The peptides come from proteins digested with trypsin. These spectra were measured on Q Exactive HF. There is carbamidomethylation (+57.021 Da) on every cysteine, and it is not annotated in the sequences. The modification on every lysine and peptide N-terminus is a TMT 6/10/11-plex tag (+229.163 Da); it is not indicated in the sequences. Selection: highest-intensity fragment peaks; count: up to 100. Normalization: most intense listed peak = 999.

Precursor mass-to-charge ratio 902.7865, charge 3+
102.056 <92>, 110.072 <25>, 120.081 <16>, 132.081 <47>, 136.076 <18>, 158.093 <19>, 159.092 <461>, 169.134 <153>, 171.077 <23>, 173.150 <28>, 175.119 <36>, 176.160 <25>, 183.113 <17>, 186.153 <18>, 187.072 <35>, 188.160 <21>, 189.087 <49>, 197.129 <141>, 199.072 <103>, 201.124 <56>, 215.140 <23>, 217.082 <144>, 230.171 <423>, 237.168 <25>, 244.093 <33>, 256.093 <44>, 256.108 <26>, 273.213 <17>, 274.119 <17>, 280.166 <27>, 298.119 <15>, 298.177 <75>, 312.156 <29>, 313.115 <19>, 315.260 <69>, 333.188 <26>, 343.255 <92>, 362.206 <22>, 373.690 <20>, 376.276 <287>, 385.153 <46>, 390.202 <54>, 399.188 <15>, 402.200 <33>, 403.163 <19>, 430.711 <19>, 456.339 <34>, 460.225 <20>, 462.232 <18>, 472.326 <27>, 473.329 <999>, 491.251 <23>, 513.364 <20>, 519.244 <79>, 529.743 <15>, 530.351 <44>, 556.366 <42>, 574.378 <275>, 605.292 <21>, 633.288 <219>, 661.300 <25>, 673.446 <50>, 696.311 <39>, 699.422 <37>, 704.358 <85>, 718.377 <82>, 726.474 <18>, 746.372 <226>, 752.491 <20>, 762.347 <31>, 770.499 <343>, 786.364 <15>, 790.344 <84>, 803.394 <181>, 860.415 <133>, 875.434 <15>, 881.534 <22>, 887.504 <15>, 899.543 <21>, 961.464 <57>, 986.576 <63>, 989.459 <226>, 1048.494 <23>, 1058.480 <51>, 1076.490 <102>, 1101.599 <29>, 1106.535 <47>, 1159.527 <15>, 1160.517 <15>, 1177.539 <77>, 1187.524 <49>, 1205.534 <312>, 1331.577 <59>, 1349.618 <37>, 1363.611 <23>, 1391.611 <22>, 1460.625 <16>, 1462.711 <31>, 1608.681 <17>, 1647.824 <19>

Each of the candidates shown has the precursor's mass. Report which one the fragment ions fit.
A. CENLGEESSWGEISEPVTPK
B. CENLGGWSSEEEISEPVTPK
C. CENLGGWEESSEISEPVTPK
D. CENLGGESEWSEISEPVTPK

D (CENLGGESEWSEISEPVTPK).

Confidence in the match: confident, 99%
Fragment ions: 102.056 -> E immonium; 159.092 -> W immonium; 169.134 -> int(PV-CO); 183.113 -> int(IS-H2O); 187.072 -> int(GE); 189.087 -> int(ES-CO); 197.129 -> int(PV); 199.072 -> int(ES-H2O); 201.124 -> int(IS); 217.082 -> int(ES); 230.171 -> whole tag; 237.168 -> y2++; 244.093 -> int(EN); 256.108 -> int(WS-H2O); 274.119 -> int(WS); 280.166 -> int(PVT-H2O); 298.177 -> int(PVT); 362.206 -> a1; 376.276 -> y1; 385.153 -> int(SEW-H2O); 390.202 -> b1; 403.163 -> int(SEW); 473.329 -> y2; 491.251 -> a2; 519.244 -> b2; 556.366 -> y3-H2O; 574.378 -> y3; 605.292 -> a3; 633.288 -> b3; 673.446 -> y4; 718.377 -> a4; 746.372 -> b4; 752.491 -> y5-H2O; 770.499 -> y5; 786.364 -> b5-NH3; 803.394 -> b5; 860.415 -> b6; 881.534 -> y6-H2O; 899.543 -> y6; 961.464 -> a7; 986.576 -> y7; 989.459 -> b7; 1048.494 -> a8; 1058.480 -> b8-H2O; 1076.490 -> b8; 1177.539 -> a9; 1187.524 -> b9-H2O; 1205.534 -> b9; 1363.611 -> a10; 1391.611 -> b10; 1460.625 -> b11-H2O
Likely also present: ILGADTSVDLEETGR (2+, m/z 902.98): 175.119 -> y1; 333.188 -> y3; 456.339 -> b2; 462.232 -> y4; 513.364 -> b3; 699.422 -> b5; 704.358 -> y6; 887.504 -> b7; 1101.599 -> b9; 1106.535 -> y10; 1349.618 -> y13; 1462.711 -> y14